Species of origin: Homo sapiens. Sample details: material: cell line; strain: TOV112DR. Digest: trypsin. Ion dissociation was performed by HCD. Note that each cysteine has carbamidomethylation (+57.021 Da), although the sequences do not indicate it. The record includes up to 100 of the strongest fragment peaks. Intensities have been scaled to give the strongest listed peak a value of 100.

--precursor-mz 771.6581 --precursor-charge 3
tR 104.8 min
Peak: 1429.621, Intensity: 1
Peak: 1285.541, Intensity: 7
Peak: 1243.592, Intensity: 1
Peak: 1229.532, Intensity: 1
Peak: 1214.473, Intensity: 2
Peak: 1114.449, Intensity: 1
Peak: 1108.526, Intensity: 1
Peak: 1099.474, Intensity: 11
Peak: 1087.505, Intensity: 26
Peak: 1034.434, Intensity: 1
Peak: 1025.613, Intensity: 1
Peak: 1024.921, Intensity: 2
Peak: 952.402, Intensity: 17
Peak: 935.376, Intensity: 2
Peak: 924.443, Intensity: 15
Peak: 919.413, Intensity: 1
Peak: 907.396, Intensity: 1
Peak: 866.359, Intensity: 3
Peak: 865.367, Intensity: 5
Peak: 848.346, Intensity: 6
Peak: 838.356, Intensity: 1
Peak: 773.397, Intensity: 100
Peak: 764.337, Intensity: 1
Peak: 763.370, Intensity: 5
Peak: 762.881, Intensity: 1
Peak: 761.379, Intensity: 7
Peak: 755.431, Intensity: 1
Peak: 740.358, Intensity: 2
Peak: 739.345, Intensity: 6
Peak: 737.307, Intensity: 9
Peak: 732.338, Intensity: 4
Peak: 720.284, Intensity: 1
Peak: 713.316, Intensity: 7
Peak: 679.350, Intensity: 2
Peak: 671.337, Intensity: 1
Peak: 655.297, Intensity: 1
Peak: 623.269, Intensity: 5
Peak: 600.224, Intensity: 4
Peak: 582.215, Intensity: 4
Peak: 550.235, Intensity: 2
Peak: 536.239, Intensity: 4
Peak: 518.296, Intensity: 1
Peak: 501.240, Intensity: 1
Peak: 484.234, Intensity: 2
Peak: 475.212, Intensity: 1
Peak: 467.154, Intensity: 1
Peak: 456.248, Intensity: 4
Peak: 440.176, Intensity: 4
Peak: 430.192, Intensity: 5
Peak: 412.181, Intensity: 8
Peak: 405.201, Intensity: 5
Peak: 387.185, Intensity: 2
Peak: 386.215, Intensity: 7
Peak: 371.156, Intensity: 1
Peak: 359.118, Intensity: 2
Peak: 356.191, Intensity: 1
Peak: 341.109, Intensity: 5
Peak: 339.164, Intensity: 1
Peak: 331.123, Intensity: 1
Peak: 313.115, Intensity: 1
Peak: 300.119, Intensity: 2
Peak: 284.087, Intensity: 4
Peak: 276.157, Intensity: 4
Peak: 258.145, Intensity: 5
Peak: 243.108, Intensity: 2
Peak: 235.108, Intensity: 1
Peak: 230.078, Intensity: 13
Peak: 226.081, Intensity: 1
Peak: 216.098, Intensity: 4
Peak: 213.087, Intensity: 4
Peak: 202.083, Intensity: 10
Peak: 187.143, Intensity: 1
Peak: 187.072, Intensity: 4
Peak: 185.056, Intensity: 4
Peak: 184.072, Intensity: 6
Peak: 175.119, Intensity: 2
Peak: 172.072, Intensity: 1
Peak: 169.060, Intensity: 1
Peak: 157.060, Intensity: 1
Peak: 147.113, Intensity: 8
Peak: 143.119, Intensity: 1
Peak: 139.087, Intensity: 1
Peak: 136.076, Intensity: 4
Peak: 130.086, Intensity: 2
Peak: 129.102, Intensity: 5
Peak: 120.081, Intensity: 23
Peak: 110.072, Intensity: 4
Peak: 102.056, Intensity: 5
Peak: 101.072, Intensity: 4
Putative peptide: NDPDSALGNGSGEFSQNSMEEK (confident)
Modified residues: none | Elemental formula: C92H141N27O41S | Monoisotopic mass: 2311.9499 Da | Precursor mass error: +1.1 ppm | Source protein: Cordon-bleu protein-like 1 (COBLL1, Q53SF7) | Taxon: Homo sapiens | Measured neutral mass: 2311.952 Da | Stretches of unproven order: N1-D2, P3-A6, G8-S11, G12-E13
Labelled peaks: 101.072 -> immonium Q; 102.056 -> immonium E; 120.081 -> immonium F; 129.102 -> y1-H2O; 130.086 -> y1-NH3; 147.113 -> y1; 202.083 -> a2; 230.078 -> b2; 258.145 -> y2-H2O; 276.157 -> y2; 300.119 -> int(PDS); 331.123 -> int(GSGE); 356.191 -> int(ALGN); 371.156 -> int(PDSA); 387.185 -> y3-H2O; 405.201 -> y3; 536.239 -> y4; 550.235 -> y9++; 582.215 -> b6-H2O; 600.224 -> b6; 623.269 -> y5; 713.316 -> b7; 720.284 -> y6-NH3; 737.307 -> y6; 848.346 -> y7-NH3; 865.367 -> y7; 866.359 -> b9-H2O; 935.376 -> y8-NH3; 952.402 -> y8; 1099.474 -> y9; 1214.473 -> b13; 1285.541 -> y11